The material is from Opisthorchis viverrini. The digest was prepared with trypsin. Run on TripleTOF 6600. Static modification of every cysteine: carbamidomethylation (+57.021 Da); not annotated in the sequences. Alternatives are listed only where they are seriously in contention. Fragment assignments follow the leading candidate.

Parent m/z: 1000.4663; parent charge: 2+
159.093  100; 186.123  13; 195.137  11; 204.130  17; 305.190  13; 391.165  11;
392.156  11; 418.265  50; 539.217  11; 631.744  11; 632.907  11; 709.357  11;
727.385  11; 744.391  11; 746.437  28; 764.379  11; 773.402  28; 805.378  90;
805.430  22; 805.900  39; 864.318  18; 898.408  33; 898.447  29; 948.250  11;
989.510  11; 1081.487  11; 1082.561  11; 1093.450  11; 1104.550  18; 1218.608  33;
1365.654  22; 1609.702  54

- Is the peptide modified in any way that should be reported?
  Yes. Present: oxidation on M6.

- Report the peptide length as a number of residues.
  18 residues.

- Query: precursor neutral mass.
  Applying (m/z − 1.00728) × 2 yields 1998.918 Da.

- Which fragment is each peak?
  y2 = 204.130, y3 = 305.190, y4 = 418.265, y8 = 746.437, y10 = 989.510, y11 = 1104.550, y12 = 1218.608, y13 = 1365.654, y15 = 1609.702, y15++ = 805.378, y16++ = 898.408, b3 = 391.165, y2-H2O = 186.123, internal PFM[+15.9949] = 392.156, imm. W = 159.093

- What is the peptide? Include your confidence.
  GFWPFM[+15.9949]NDQDGTAVLTGK
Estimated probability: 99%
Could also be: none found

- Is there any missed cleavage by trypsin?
  No site was missed.

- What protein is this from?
  C2 domain-containing protein (T265_03596, A0A074ZR69), residues 1977 to 1994 (shared; other genes: 1).

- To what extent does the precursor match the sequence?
  Expected m/z 1000.4646; deviation +1.7 ppm.